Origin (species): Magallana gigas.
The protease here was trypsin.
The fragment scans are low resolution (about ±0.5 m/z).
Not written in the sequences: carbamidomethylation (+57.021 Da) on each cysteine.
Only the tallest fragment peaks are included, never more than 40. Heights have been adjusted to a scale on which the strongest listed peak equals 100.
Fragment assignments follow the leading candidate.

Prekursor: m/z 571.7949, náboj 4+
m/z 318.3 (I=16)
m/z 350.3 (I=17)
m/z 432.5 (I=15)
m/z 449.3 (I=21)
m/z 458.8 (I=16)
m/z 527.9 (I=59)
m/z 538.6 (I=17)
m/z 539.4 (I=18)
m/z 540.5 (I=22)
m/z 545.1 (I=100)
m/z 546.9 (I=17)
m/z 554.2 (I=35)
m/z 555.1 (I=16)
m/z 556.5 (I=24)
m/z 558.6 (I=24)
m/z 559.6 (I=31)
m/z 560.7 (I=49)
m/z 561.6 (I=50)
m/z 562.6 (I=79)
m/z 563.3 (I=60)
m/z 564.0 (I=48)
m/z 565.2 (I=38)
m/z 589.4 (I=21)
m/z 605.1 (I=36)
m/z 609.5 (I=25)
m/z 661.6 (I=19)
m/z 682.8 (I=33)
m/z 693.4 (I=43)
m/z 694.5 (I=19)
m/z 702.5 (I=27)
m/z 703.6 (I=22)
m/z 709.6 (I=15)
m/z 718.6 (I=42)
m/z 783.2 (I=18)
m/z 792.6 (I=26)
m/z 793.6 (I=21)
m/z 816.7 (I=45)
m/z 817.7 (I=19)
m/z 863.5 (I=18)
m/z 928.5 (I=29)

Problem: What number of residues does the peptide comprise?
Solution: Number of residues: 20.

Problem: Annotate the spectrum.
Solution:
589.4 y5
702.5 y6 +L
816.7 y14^2
682.8 y18^3
540.5 b10^2
605.1 b11^2 +E
661.6 b12^2 +L
718.6 b13^2 +N

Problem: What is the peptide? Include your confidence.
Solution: THKGQTPEEAELNFLENAKK (99%)

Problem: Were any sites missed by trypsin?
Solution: No cut occurred after K3 and K19, so the count is 2.

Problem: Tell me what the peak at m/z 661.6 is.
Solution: The peak at m/z 661.6 is the ion b12^2, which here means the first 12 residues (THKGQTPEEAEL), charge 2+.

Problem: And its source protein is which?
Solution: Band 4.1-like protein 3 (CGI_10015239, K1RFT1), residues 351 to 370; number of other genes with the same peptide: 6.

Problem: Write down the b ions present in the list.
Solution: b10, b11, b12 and b13.